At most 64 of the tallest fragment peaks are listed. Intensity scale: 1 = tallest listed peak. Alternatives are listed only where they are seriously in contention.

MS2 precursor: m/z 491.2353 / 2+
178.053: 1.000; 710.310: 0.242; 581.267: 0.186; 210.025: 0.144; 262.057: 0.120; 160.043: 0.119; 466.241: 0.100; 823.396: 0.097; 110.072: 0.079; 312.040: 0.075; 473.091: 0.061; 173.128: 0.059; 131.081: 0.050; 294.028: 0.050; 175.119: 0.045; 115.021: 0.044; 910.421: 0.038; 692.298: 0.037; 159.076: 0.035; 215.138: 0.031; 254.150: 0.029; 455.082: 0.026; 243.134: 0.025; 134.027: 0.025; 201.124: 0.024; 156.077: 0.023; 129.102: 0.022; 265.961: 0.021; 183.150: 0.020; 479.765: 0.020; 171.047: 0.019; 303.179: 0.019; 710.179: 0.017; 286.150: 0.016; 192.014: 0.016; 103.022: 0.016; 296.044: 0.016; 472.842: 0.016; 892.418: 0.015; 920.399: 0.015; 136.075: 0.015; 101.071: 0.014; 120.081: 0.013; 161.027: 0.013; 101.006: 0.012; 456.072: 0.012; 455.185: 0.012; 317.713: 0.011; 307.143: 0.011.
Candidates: {"ASLEDYQR": "99%"}
Elemental formula: C41H64N12O16
Calculated mass: 980.4563 Da
Backbone bonds with an ion: 7 of 7
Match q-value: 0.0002
Neutral mass: 980.456 Da
Order not fixed by the main ion series: none
Fragment assignments: 175.119 -> y1; 303.179 -> y2; 466.241 -> y3; 581.267 -> y4; 710.310 -> y5; 823.396 -> y6; 910.421 -> y7; 159.076 -> b2; 286.150 -> y2-NH3; 692.298 -> y5-H2O; 892.418 -> y7-H2O; 254.150 -> b3-H2O; 131.081 -> a2; 101.071 -> immonium Q; 136.075 -> immonium Y

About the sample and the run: Proteolytic enzyme: trypsin. The mass spectrometer used was Q Exactive, with HCD as the fragmentation method.